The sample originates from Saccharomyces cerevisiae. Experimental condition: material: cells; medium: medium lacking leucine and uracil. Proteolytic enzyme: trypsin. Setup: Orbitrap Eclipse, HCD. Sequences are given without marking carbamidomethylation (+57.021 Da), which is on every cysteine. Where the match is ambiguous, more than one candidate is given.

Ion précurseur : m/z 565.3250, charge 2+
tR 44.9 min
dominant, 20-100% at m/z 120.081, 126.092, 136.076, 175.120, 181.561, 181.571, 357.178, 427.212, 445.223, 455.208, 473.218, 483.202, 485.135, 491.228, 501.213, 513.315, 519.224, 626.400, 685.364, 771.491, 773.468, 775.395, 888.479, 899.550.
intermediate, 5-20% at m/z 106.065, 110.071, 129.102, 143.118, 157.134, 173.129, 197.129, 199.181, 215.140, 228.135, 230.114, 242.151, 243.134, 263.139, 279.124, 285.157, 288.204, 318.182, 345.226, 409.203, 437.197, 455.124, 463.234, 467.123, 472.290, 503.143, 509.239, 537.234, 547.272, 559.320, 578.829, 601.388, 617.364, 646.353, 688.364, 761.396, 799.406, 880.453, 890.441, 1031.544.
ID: DAK[Acetyl]FIPK[Acetyl]AR
Match confidence: fairly confident, 90%
Other candidates: none
Modifications: acetylation on K3 and acetylation on K7
Chemical formula: C52H84N14O14
Theoretical neutral mass: 1128.6291 Da
Error: +5.6 ppm
Measured neutral mass: 1128.635 Da
Residues the ladder does not order: D1-A2, P6-A8
Ions assigned: 175.120 [y1+]; 513.315 [y4+]; 626.400 [y5+]; 773.468 [y6+]; 472.290 [y7++]; 357.178 [b3+]; 120.081 [imm. F]; 126.092 [imm. K(ac)-NH3]; 143.118 [imm. K(ac)]